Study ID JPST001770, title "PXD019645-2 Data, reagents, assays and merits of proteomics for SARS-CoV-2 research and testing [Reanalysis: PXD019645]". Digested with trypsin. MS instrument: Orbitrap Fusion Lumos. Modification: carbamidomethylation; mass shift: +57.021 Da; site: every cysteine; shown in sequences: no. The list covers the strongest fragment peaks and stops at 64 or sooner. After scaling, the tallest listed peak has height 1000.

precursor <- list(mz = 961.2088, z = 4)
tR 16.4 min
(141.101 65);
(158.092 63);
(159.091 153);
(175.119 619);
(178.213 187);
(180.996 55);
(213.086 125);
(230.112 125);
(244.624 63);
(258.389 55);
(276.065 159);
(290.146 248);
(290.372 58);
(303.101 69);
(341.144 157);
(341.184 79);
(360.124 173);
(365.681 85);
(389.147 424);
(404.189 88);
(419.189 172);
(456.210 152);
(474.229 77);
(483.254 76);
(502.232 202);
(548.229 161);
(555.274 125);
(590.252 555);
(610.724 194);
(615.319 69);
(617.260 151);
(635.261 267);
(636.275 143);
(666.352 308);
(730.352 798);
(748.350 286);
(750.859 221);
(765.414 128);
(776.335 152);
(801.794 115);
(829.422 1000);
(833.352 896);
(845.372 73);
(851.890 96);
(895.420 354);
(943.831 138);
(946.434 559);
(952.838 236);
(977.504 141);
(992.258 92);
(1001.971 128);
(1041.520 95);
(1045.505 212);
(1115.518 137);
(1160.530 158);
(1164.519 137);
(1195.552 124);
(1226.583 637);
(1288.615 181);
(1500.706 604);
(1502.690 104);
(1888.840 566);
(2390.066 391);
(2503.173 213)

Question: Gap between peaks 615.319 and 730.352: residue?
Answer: The peaks are 115.033 apart, matching aspartate (D) with residue mass 115.027.

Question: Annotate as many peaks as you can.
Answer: y1 +R (175.119); y2 +D (290.146); y3 +N (404.189); y5 +GE (590.252); y6 +W (776.335); y7 +G (833.352); y8 +L (946.434); y9 +V (1045.505); y10 +D (1160.530); y11 +K (1288.615); y13 +PD (1500.706); y13 2+ (750.859); y15 2+ +SD (851.890); y16 +W (1888.840); y19 2+ +DLL (1115.518); y20 +C (2390.066); y20 2+ (1195.552); y21 +L (2503.173); b5 (615.319); b6 +D (730.352); b6 2+ (365.681); b7 +V (829.422); b11 (1226.583); y1-NH3 (158.092); b6-CH4SO (666.352); b9-CH4SO (977.504); internal-PD (213.086); internal-CD (276.065); internal-PDQ (341.144); internal-PDK (341.184); internal-LCD (389.147); internal-DPDK (456.210); internal-LLCD (502.232); internal-PDKDV (555.274); imm(W) (159.091)

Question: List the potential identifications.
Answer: {"IM(+15.99)RPTDVPDQGLLCDLLWSDPDKDVLGWGENDR": "99%"}

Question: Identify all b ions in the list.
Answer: b5, b6, b7 and b11.

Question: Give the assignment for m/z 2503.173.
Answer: At m/z 2503.173: y21, corresponding to the last 21 residues (LCDLLWSDPDKDVLGWGENDR), charge 1+.